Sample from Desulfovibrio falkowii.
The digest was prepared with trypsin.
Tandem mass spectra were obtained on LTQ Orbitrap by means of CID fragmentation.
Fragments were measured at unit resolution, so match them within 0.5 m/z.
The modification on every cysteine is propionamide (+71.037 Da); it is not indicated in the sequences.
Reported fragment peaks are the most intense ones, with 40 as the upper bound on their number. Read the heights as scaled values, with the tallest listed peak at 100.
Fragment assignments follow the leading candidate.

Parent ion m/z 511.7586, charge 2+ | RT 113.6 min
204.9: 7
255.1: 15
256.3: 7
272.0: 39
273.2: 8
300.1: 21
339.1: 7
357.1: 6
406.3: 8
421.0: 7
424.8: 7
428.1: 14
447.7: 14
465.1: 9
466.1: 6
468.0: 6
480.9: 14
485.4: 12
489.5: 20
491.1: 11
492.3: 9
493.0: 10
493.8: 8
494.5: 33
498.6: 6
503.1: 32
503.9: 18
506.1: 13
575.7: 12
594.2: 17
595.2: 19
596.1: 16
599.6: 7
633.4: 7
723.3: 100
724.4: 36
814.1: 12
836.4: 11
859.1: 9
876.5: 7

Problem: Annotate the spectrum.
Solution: y4 595.2 | y5 +Q 723.3 | y6 +L 836.4 | b2 +WL 300.1 | b3 +Q 428.1 | b6 +WFD 876.5 | a2 272.0 | parent-H2O 2+ 503.1 | y5 M+1 724.4

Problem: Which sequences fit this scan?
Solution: WLQWFDK
Posterior probability: 95%

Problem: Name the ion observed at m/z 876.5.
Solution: Ion b6 is the peak at m/z 876.5: the first 6 residues (WLQWFD), charge 1+.

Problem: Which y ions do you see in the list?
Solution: y4, y5 and y6.

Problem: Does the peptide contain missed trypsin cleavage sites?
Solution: No.